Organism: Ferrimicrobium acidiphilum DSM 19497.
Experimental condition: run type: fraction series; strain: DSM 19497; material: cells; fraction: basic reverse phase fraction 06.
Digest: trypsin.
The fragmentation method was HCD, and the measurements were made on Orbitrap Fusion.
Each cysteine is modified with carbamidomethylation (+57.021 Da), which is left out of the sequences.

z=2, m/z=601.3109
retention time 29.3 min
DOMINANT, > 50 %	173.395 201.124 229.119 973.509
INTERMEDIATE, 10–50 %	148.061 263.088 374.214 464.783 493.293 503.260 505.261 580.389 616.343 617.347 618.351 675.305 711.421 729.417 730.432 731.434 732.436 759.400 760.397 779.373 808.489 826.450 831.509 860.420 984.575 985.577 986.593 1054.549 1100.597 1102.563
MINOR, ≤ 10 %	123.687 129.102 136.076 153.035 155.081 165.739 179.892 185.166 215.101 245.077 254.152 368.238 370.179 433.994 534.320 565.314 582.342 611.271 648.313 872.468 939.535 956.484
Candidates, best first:
1. VELGKPIAMDE - 99%
Modifications: none; Elemental formula: C52H88N12O18S; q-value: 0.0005; From protein: Elongation factor Tu (tuf, A0A0D8FWX0); Location: 362-372; Organism: Ferrimicrobium acidiphilum; Precursor neutral mass: 1200.607 Da; Termini: one end was not made by the enzyme; Stretches of unproven order: V1-E2, G4-K5, P6-A8
What each peak is: 973.509 is y9; 229.119 is b2; 201.124 is a2; 263.088 is y2; 860.420 is y8; 675.305 is y6; 808.489 is b8; 148.061 is y1; 939.535 is b9; 245.077 is y2-H2O; 956.484 is y9-NH3